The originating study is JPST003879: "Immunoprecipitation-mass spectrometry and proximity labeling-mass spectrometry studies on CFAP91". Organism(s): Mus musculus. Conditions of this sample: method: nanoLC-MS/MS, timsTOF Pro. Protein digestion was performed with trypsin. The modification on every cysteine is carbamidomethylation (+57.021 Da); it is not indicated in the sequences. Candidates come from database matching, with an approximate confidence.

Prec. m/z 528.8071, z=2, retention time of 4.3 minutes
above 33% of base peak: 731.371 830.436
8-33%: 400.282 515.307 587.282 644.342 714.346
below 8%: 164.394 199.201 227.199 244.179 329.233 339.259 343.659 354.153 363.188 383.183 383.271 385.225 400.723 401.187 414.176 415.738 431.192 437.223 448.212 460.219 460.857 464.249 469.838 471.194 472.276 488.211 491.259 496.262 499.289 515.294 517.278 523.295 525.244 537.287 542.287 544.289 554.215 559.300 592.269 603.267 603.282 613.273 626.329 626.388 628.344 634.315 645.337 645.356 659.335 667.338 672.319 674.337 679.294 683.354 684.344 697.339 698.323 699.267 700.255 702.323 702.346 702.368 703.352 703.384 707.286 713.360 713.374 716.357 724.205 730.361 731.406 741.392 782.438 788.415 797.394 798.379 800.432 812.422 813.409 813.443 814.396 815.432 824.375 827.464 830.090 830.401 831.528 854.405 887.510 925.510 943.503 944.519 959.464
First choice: LIVSEDRPK (confidence 0.99)
Modified residues: none
Theoretical neutral mass: 1055.5975 Da
Intensity explained: 53%
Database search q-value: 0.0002
Taxon: Mus musculus
Precursor neutral mass: 1055.600 Da
Residues whose order the peaks leave open: D6-R7, P8-K9
Fragment assignments: y4 at 515.294 | y5 at 644.342 | y6 at 731.371 | y7 at 830.436 | y8 at 943.503 | b7 at 813.443 | y5-H2O at 626.329 | y6-H2O at 713.360 | y6-NH3 at 714.346 | y7-H2O at 812.422 | y7-NH3 at 813.409 | y8-H2O at 925.510 | internal SEDR at 488.211